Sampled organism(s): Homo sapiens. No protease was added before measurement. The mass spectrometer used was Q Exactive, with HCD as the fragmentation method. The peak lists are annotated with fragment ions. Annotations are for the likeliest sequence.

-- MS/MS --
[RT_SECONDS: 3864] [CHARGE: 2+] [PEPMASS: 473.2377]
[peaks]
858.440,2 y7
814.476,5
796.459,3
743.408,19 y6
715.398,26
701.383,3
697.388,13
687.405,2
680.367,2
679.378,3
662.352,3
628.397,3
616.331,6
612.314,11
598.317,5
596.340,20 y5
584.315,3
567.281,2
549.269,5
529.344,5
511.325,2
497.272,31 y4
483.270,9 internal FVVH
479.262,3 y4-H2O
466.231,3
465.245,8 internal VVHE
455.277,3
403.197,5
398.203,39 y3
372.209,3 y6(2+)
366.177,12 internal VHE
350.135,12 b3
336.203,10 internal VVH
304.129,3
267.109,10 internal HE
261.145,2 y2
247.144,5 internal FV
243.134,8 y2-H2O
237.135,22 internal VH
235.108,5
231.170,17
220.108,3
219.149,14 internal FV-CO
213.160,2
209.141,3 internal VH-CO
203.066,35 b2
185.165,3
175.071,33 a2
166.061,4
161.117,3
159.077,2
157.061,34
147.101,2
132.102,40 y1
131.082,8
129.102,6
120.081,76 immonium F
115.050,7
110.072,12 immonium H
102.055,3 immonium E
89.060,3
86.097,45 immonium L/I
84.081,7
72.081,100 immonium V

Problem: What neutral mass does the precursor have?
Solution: Applying (m/z − 1.00728) × 2 yields 944.461 Da.

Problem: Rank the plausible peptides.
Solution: SDFVVHEI
Certainty: near certain

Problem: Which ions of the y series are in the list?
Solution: y1, y2, y3, y4, y5, y6 and y7.